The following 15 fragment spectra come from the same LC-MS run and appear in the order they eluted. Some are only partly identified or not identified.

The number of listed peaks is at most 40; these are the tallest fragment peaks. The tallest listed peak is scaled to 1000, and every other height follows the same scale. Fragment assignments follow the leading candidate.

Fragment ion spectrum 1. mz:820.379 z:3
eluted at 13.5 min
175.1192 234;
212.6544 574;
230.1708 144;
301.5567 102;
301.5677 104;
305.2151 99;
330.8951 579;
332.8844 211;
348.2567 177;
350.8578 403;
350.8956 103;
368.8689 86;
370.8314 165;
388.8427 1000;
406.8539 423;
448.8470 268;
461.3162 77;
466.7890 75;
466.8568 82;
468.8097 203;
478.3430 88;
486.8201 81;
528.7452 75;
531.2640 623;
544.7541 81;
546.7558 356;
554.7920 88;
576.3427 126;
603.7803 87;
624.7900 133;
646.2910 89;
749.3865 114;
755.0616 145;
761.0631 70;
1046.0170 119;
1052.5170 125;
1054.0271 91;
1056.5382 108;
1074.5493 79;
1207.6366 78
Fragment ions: y1 +R 175.12, y4 +NQN 531.26, y5 +D 646.29, y7 +K(tmtpro)E 1207.64, b1 +(tmtpro)-R 461.32, b2 +D 576.34, cleaved tag 305.22
Shortlist:
1. (tmtpro)-RDNS(ph)S(ph)IDK(tmtpro)EDNQNR - 90%
Stretches of unproven order: N3-D7, K8-E9, N11-N13

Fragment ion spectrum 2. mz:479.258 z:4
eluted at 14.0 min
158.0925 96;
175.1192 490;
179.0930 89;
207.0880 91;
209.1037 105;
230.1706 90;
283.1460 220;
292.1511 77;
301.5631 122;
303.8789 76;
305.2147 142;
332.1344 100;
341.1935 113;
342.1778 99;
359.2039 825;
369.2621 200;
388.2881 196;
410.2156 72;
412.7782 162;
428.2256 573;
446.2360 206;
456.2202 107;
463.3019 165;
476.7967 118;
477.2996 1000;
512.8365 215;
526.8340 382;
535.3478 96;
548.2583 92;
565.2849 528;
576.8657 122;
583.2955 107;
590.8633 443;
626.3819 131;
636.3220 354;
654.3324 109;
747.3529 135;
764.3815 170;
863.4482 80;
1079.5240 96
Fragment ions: y1 +R 175.12, y3 +PS 359.20, y5++ +HS(ph) 332.13, b1++ +(tmtpro)-K(tmtpro) 369.26, b2++ +S 412.78, b3++ +E 477.30, b4++ +V 526.83, b5++ +Q 590.86, b6++ +A 626.38, y1-NH3 158.09, y3-H2O 341.19, y3-NH3 342.18, y4-H3PO4 428.23, y5-H3PO4 565.28, y5-H3PO4++ 283.15, y6-H3PO4 636.32, y7-H3PO4 764.38, y8-H3PO4 863.45, y10-H3PO4 1079.52, internal AH 209.10, cleaved tag 305.21
Shortlist:
1. (tmtpro)-K(tmtpro)SEVQAHS(ph)PSR - 99%
Stretches of unproven order: H7-S8, P9-S10

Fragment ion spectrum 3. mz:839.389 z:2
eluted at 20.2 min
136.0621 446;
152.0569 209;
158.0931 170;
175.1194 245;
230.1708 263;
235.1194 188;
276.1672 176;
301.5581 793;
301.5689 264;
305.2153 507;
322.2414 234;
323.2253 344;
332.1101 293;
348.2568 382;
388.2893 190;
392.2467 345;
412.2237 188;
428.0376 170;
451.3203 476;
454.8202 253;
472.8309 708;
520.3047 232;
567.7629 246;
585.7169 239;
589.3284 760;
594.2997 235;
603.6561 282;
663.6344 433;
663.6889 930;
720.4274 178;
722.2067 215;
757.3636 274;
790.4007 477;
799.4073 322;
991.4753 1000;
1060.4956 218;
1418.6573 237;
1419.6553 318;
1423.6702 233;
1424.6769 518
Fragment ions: y1 +R 175.12, y5 594.30, y6 +Y 757.36, y8 +PH 991.48, b1 +(tmtpro)-S 392.25, b2 +Q 520.30, y1-NH3 158.09, y9-H3PO4 1060.50, b3-H3PO4 589.33, b5-H3PO4++ 412.22, prec-H3PO4++ 790.40, cleaved tag 305.22
Shortlist:
1. (tmtpro)-SQS(ph)PHYFQSGR - 99%
Stretches of unproven order: P4-H5, F7-G10

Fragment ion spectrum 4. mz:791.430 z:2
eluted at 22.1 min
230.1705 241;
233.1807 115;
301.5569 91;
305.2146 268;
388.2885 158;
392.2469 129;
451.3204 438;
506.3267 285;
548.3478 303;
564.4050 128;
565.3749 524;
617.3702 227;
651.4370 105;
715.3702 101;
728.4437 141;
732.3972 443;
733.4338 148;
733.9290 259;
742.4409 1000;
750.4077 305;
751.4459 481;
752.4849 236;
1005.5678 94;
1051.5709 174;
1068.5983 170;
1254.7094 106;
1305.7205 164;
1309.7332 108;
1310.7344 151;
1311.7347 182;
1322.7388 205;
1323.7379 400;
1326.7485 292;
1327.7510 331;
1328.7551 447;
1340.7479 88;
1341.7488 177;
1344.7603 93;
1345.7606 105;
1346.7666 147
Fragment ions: y1 +K(tmtpro) 451.32, y2 +L 564.41, y3 +S 651.44, y4 +T 752.48, b1 +(tmtpro)-S 392.25, b2 +R 548.35, b3-H3PO4 617.37, b4-H3PO4 732.40, prec-H3PO4++ 742.44, cleaved tag 305.21
Shortlist:
1. (tmtpro)-SRS(ph)DTSLK(tmtpro) - 90%
2. (tmtpro)-SRSDT(ph)SLK(tmtpro) - 10%
The doubt is over which residue is modified.
Stretches of unproven order: S3-D4

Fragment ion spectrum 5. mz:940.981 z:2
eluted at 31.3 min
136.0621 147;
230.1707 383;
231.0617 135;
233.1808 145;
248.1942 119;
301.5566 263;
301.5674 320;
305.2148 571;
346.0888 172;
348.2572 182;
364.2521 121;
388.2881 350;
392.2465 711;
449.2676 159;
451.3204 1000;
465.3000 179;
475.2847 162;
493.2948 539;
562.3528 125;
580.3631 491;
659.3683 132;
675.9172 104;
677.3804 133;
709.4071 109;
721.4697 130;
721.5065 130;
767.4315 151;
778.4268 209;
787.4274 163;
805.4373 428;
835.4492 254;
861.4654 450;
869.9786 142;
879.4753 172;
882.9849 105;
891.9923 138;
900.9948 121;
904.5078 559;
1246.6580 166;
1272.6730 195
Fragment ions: y1 +K(tmtpro) 451.32, y2 +E 580.36, y3 +E 709.41, b1 +(tmtpro)-S 392.25, b2 +T 493.29, b4 +PS 677.38, b5 +Q 805.44, b6 +V 904.51, y4-H3PO4 778.43, y5-H3PO4 879.48, b2-H2O 475.28, b4-H2O 659.37, b5-H2O 787.43, a1 364.25, a2 465.30, a3 562.35, prec-H3PO4++ 891.99, cleaved tag 305.21
Shortlist:
1. (tmtpro)-STPSQVTS(ph)EEK(tmtpro) - 95%
Stretches of unproven order: P3-S4, T7-S8

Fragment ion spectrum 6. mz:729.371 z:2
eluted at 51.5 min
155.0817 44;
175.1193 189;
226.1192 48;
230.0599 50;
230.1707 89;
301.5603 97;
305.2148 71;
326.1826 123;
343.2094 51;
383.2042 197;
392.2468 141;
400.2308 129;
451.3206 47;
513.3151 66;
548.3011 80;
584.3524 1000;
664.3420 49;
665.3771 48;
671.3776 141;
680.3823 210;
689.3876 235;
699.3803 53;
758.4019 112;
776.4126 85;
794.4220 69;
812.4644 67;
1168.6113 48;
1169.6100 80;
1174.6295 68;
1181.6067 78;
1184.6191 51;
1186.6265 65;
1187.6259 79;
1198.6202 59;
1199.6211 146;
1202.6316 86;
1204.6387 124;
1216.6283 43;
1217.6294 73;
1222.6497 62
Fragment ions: y1 +R 175.12, y3 +PA 343.21, y4 +G 400.23, y5 +L 513.32, y6 +A 584.35, y7 +D 699.38, y8 +L 812.46, b1 +(tmtpro)-S 392.25, y3-NH3 326.18, y4-NH3 383.20, b3-H3PO4 548.30, b5-H3PO4 776.41, prec-H3PO4++ 680.38, internal GP 155.08, internal GPA 226.12, cleaved tag 305.21
Shortlist:
1. (tmtpro)-SSS(ph)LDALGPAR - 65%
2. (tmtpro)-SS(ph)SLDALGPAR - 30%
The doubt is over which residue is modified.

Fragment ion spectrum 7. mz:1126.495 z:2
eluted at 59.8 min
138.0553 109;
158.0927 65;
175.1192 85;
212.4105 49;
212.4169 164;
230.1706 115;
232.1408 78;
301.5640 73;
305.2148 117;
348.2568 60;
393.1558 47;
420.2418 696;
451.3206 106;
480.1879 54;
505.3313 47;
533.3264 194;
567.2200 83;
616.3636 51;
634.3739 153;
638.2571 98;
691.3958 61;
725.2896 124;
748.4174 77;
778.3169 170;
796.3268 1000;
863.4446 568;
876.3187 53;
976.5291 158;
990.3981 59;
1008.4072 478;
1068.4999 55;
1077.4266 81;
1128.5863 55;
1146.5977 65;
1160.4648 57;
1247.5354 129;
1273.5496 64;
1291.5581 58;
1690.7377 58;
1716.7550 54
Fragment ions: y1 +R 175.12, y2 +G 232.14, y3 +C[+58.0055] 393.16, y4 +S 480.19, y5 +S 567.22, y6 +A 638.26, y7 +S 725.29, y8 +A 796.33, y10 +PD 1008.41, b1 +[+304.2071]-D 420.24, b2 +L 533.33, b3 +T 634.37, b4 +G 691.40, b5 +G 748.42, b6 +D 863.44, b7 +L 976.53, y1-NH3 158.09, y8-H2O 778.32, y10-H2O 990.40, y11-H3PO4 1077.43, y13-H3PO4 1291.56, b3-H2O 616.36, b9-H3PO4 1146.60, a2 505.33, cleaved tag 305.21
Shortlist:
1. [+304.2071]-DLTGGDLTS[+79.9663]PDASASSC[+58.0055]GR - 90%

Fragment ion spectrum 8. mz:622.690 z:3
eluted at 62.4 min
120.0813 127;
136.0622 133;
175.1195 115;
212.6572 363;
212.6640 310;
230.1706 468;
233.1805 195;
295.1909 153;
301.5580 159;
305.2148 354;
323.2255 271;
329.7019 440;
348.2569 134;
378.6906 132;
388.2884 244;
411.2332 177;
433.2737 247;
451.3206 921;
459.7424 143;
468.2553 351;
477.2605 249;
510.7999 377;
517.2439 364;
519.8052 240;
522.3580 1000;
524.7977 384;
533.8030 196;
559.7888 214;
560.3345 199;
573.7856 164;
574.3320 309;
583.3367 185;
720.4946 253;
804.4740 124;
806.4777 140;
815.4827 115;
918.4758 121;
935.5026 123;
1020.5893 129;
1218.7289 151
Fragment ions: y1 +K(tmtpro) 451.32, y2 +A 522.36, y4 +VV 720.49, b1 +(tmtpro)-Q 433.27, b2++ +R 295.19, b3++ +S(ph) 378.69, b5++ +YN 517.24, b6++ +L 573.79, b3-H3PO4++ 329.70, b4-H3PO4++ 411.23, b5-H3PO4 935.50, b5-H3PO4++ 468.26, b6-H3PO4++ 524.80, b7-H3PO4++ 574.33, cleaved tag 305.21
Shortlist:
1. (tmtpro)-QRS(ph)YNLVVAK(tmtpro) - 99%
Stretches of unproven order: Y4-N5

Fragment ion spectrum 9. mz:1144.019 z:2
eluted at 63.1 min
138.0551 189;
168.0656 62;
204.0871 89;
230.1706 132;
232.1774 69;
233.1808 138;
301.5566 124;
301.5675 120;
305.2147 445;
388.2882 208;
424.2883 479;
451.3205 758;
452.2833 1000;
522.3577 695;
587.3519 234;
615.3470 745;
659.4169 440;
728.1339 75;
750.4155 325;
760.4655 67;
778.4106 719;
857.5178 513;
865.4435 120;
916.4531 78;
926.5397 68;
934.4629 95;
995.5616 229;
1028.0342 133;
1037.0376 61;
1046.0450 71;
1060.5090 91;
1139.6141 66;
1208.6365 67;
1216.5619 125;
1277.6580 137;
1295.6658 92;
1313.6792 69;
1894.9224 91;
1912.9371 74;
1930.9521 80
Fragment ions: y1 +K(tmtpro) 451.32, y2 +A 522.36, y3 +H 659.42, y4 +T 760.47, y5 +P 857.52, b1 +(tmtpro)-F 452.28, b2 +Y 615.35, b3 +Y 778.41, b4 +S 865.44, y6-H3PO4 926.54, b5-H3PO4 934.46, a1 424.29, a2 587.35, a3 750.42, cleaved tag 305.21
Shortlist:
1. (tmtpro)-FYYSS(ph)GSSS(ph)PTHAK(tmtpro) - 50%
2. (tmtpro)-FYYSSGSS(ph)S(ph)PTHAK(tmtpro) - 25%
3. (tmtpro)-FYYSSGS(ph)SS(ph)PTHAK(tmtpro) - 20%
The doubt is over which residue is modified.

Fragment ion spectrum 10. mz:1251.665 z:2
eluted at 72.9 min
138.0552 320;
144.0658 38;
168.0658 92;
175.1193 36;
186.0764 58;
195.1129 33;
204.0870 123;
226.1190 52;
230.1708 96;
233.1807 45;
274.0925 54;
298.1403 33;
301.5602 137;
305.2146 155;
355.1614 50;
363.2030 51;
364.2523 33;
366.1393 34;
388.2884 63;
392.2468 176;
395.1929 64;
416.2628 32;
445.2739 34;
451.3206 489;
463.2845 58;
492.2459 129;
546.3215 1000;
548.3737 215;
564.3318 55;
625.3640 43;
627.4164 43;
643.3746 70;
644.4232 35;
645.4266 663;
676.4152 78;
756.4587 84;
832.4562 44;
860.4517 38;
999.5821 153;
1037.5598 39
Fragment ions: y1 +K(tmtpro) 451.32, y2 +P 548.37, y3 +P 645.43, y6 +PQE 999.58, b1 +(tmtpro)-S 392.25, b2 +A 463.28, b3 +T 564.33, y3-H2O 627.42, y4-H2O 756.46, b2-H2O 445.27, b3-H2O 546.32, b4-H2O 643.37, b8-H2O 1037.56, a1 364.25, internal PP 195.11, internal PQ 226.12, internal PAE 298.14, internal PQE 355.16, internal PPPA 363.20, internal PPAE 395.19, internal PPPAE 492.25, cleaved tag 305.21
Shortlist:
1. (tmtpro)-SATPPPAEPAS(ph)LPQEPPK(tmtpro) - 55%
2. (tmtpro)-SAT(ph)PPPAEPASLPQEPPK(tmtpro) - 35%
The doubt is over which residue is modified.

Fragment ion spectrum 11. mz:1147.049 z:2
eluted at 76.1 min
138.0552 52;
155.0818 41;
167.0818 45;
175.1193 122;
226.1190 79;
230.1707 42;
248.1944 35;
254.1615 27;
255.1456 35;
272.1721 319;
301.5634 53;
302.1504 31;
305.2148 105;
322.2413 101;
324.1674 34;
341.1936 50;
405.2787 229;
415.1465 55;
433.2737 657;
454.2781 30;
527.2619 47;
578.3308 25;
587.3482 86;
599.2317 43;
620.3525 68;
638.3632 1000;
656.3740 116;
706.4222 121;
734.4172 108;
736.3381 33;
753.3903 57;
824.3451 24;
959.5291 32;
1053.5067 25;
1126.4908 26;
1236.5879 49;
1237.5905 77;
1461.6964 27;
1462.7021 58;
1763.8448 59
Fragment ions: y1 +R 175.12, y2 +P 272.17, y6 736.34, b1 +(tmtpro)-Q 433.27, b3 +PG 587.35, b4 +F 734.42, b6 +PQ 959.53, y2-H2O 254.16, y2-NH3 255.15, y3-H3PO4 341.19, y4-H3PO4 454.28, y6-H3PO4 638.36, y7-H3PO4 753.39, y12-H3PO4 1236.59, y14-H3PO4 1461.70, a1 405.28, a4 706.42, internal PG 155.08, internal PQ 226.12, internal PGF 302.15, internal PSDD 415.15, internal PGFPQ 527.26, internal PSPSDD 599.23, cleaved tag 305.21
Shortlist:
1. (tmtpro)-QPGFPQPSPSDDPSLS(ph)PR - 99%
Stretches of unproven order: P2-G3, P5-Q6, P7-D12, P13-S16

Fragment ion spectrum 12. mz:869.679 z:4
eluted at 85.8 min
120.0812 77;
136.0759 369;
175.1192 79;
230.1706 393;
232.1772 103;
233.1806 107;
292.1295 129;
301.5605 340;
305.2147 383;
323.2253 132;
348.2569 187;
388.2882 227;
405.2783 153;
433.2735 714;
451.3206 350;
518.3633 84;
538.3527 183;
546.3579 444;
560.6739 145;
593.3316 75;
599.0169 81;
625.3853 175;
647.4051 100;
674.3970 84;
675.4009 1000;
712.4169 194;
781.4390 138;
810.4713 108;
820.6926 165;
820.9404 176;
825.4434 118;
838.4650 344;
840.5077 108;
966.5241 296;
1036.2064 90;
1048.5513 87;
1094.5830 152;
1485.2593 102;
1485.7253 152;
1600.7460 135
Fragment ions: y1 +K(tmtpro) 451.32, y2 +S 538.35, y3 +S 625.39, y4 +S 712.42, b1 +(tmtpro)-Q 433.27, b2 +L 546.36, b3 +E 675.40, b4 +Y 838.47, b5 +Q 966.52, b6 +Q 1094.58, b9 +FED 1485.73, b10 +D 1600.75, y5-H3PO4 781.44, a1 405.28, a2 518.36, a3 647.41, a4 810.47, internal YQ 292.13, Imm-F 120.08, Imm-Y 136.08, cleaved tag 305.21
Shortlist:
1. (tmtpro)-QLEYQQFEDDK(tmtpro)LS(ph)QRS(ph)SSSK(tmtpro) - 80%
2. (tmtpro)-QLEYQQFEDDK(tmtpro)LS(ph)QRSS(ph)SSK(tmtpro) - 15%
The doubt is over which residue is modified.

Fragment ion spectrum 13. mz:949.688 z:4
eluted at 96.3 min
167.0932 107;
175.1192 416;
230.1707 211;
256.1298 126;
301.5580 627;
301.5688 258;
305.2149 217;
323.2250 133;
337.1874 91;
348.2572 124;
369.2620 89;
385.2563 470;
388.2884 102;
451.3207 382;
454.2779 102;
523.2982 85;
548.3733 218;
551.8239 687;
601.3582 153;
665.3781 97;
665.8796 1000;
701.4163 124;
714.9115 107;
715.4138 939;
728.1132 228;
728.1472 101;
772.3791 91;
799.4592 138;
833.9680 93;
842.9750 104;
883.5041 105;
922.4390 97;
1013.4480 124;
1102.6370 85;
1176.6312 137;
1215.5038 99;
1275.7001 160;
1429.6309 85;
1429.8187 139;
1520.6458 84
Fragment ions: y1 +R 175.12, y3 +PL 385.26, b1++ +[+304.2071]-K[+304.2071] 369.26, b4 +YSD 1102.64, b4++ 551.82, b5++ +V 601.36, b6++ +E 665.88, b7 +V 1429.82, b7++ 715.41, b9++ +PA 799.46, b10++ +S 842.98, y4-H3PO4 454.28, b10-H2O++ 833.97, b11-H2O++ 883.50, internal PAS 256.13, cleaved tag 305.21
Shortlist:
1. [+304.2071]-K[+304.2071]YSDVEVPASVTGHSFAS[+79.9663]DGDSGTC[+58.0055]S[+79.9663]PLR - 25%
2. [+304.2071]-K[+304.2071]YSDVEVPASVTGHS[+79.9663]FASDGDSGTC[+58.0055]S[+79.9663]PLR - 20%
3. [+304.2071]-K[+304.2071]YSDVEVPASVTGHSFASDGDS[+79.9663]GTC[+58.0055]S[+79.9663]PLR - 15%
4. [+304.2071]-K[+304.2071]YSDVEVPAS[+79.9663]VTGHSFASDGDSGTC[+58.0055]S[+79.9663]PLR - 15%
The doubt is over which residue is modified.

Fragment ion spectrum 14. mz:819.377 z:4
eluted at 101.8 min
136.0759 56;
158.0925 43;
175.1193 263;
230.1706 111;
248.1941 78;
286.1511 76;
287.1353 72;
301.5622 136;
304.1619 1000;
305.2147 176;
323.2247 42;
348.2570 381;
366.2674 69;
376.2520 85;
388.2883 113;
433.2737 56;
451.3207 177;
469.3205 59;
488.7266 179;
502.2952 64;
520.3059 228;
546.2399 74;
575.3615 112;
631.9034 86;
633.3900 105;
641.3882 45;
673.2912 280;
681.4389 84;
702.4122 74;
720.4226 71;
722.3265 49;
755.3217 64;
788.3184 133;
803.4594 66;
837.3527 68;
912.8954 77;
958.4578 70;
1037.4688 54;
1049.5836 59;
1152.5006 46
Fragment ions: y1 +R 175.12, y2 +E 304.16, y8++ 488.73, y9++ +D 546.24, b1 +(tmtpro)-A 376.25, b2 +G 433.27, b3 +S 520.31, b4 +I 633.39, b5 +S 720.42, b8 +TLD 1049.58, y1-NH3 158.09, y2-H2O 286.15, y2-NH3 287.14, b3-H2O 502.30, b5-H2O 702.41, b6-H2O 803.46, a1 348.26, Imm-Y 136.08, cleaved tag 305.21
Shortlist:
1. (tmtpro)-AGSISTLDS(ph)LDFARYSDDGNRETDER - 45%
2. (tmtpro)-AGSISTLDSLDFARYS(ph)DDGNRETDER - 25%
3. (tmtpro)-AGSISTLDSLDFARY(ph)SDDGNRETDER - 15%
The doubt is over which residue is modified.

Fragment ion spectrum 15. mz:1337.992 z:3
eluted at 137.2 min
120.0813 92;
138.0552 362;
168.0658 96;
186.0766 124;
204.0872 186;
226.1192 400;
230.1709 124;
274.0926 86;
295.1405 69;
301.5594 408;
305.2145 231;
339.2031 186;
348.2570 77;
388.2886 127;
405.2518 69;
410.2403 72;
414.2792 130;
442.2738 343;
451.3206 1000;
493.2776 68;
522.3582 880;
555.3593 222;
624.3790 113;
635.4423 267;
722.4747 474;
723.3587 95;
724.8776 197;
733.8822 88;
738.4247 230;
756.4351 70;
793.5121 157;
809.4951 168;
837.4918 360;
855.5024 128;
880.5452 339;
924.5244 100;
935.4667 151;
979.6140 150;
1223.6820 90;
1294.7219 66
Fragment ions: y1 +K(tmtpro) 451.32, y2 +A 522.36, y3 +L 635.44, y4 +S 722.47, y5 +A 793.51, y6 +S 880.55, y7 +V 979.61, y9 +DE 1223.68, y10 +A 1294.72, b1 +(tmtpro)-H 442.27, b2 +L 555.36, b4 +SN 756.44, b5 +V 855.50, b3-H2O 624.38, b4-H2O 738.42, b5-H2O 837.49, b6-H3PO4 924.52, a1 414.28, internal PQ 226.12, internal PQL 339.20, internal PQLA 410.24, cleaved tag 305.21
Shortlist:
1. (tmtpro)-HLSNVS(ph)STGSIDMVDS(ph)PQLATLADEVSASLAK(tmtpro) - 20%
2. (tmtpro)-HLSNVSS(ph)TGSIDMVDS(ph)PQLATLADEVSASLAK(tmtpro) - 15%
3. (tmtpro)-HLSNVSSTGS(ph)IDMVDS(ph)PQLATLADEVSASLAK(tmtpro) - 10%
4. (tmtpro)-HLSNVSST(ph)GSIDMVDS(ph)PQLATLADEVSASLAK(tmtpro) - 10%
The doubt is over which residue is modified.

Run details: The sample was prepared from Mus musculus. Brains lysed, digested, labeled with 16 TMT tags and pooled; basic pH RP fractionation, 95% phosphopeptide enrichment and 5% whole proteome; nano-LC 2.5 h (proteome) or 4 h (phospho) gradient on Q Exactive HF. Conditions of this sample: material: brain. Protease used: trypsin. Instrument used: Q Exactive HF. Fragmentation used: HCD.